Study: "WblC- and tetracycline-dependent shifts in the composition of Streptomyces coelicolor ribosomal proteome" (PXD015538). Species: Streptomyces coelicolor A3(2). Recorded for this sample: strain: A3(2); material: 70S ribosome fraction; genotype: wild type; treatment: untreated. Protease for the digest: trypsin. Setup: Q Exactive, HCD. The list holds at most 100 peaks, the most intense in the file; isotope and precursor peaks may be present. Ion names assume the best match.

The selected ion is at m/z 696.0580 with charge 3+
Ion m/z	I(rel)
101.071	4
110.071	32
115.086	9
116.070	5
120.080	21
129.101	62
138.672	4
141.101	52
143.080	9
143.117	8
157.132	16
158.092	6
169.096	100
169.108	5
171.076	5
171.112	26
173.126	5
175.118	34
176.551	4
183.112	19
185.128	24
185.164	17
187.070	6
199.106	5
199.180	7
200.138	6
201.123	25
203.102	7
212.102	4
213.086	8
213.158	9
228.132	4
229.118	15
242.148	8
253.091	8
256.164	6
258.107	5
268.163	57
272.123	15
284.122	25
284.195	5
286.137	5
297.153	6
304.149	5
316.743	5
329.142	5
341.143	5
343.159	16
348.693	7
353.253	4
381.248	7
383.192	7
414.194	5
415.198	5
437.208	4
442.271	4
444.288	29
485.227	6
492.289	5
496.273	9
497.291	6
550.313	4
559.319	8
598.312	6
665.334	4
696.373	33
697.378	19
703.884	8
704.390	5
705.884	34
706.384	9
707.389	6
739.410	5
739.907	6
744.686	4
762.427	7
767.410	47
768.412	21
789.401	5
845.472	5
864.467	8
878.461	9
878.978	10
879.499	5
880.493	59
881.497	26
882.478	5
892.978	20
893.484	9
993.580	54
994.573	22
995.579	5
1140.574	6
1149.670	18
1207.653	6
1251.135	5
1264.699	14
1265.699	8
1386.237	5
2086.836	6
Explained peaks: y8+ (880.493); internal PAV (268.163); y9+ (993.580); y7+ (767.410); y1+ (175.118); imm. H (110.071); y4+ (444.288); y8+ isotope (881.497); internal DPA (284.122); a2+ (201.123); y7+ isotope (768.412); y11+ (1149.670); internal ADGV (343.159); internal DGV (272.123); b2+ (229.118); y12+ (1264.699); b5+ (496.273); y5+ (559.319); y14++ (703.884); y12+ isotope (1265.699); internal DPAV (383.192); y6++ (348.693); internal PAVI (381.248); y1-NH3+ (158.092); y15++ isotope (739.907); internal IAA (256.164); y9++ (497.291); internal AAD (258.107); y15++ (739.410); internal DVA (286.137); internal AAAD (329.142); y14++ isotope (704.390); y17++ (845.472); internal AVI (284.195)
Putative peptide: LDPAVIAAADGVILAHDVAVR 0.99
Modifications: none | Chemical formula: C93H156N26O28 | Calculated monoisotopic mass: 2085.1582 Da | Error: -2.9 ppm | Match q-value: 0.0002 | Taxon: Streptomyces coelicolor | Observed mass: 2085.152 Da | Stretches of unproven order: L1-D2, P3-A4, G11-V12, V18-V20